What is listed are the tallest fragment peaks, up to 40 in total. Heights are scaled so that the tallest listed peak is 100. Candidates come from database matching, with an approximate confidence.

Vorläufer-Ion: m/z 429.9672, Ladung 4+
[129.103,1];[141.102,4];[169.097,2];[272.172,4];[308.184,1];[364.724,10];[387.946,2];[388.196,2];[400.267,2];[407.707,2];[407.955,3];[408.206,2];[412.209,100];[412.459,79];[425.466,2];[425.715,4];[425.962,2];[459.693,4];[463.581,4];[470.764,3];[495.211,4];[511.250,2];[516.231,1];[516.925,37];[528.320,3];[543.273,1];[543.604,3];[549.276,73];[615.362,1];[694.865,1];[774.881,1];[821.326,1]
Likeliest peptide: APC[+57.0215]YREPDLSQKPR
Conf.: 99%
Elemental formula: C73H117N23O23S
Theoretical neutral mass: 1715.8413 Da
Precursor mass error: -1.0 ppm
Share of listed intensity explained: 94%
Order not fixed by the main ion series: Y4-E6, P7-D8, P13-R14
Fragment ions: 141.102 a_2 | 169.097 b_2 | 272.172 y_2 | 308.184 y_5++ | 364.724 y_6++ | 387.946 y_12++++ | 388.196 y_12++++ isotope | 400.267 y_3 | 412.209 y_13++++ | 412.459 y_13++++ isotope | 425.466 p-H2O++++ | 425.715 p-NH3++++ | 425.962 p-NH3++++ isotope | 463.581 y_11+++ | 470.764 y_8++ | 495.211 b_8++ | 516.925 y_12+++ | 528.320 y_4 | 549.276 y_13+++ | 615.362 y_5 | 694.865 y_11++ | 774.881 y_12++

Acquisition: Sample details: run type: standard. Fragmented by HCD. Origin: chemical peptide synthesis.